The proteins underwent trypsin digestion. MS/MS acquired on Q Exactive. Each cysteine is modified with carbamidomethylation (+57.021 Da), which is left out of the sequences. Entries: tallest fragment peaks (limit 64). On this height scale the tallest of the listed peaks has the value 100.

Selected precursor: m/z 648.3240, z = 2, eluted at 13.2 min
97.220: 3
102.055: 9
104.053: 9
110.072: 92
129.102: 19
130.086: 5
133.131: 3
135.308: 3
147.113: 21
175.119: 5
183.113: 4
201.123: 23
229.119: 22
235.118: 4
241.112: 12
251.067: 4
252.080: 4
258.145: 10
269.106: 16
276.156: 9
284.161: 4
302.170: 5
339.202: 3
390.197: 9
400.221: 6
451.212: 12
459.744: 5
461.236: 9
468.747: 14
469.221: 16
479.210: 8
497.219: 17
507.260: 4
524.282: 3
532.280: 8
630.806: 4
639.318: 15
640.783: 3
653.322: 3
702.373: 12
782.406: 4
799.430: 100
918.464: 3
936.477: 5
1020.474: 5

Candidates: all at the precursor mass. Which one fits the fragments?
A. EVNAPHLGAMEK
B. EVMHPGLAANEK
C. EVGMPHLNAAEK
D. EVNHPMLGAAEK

B
Matching b and y ions: 4 for A, 13 for B, 6 for C and 4 for D.

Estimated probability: 99%
Fragment assignments: 102.055 (a1), 104.053 (Imm-M), 110.072 (Imm-H), 129.102 (y1-H2O), 130.086 (y1-NH3), 147.113 (y1), 201.123 (a2), 229.119 (b2), 235.118 (int. HP), 241.112 (int. MH-CO), 258.145 (y2-H2O), 269.106 (int. MH), 276.156 (y2), 339.202 (int. PGLA), 390.197 (y3), 400.221 (y8^2), 459.744 (y9-H2O^2), 461.236 (y4), 468.747 (y9^2), 469.221 (a4), 479.210 (b4-H2O), 497.219 (b4), 524.282 (int. PGLAAN), 532.280 (y5), 639.318 (p-H2O^2), 702.373 (y7), 782.406 (y8-NH3), 799.430 (y8), 918.464 (y9-H2O), 936.477 (y9), 1020.474 (b10)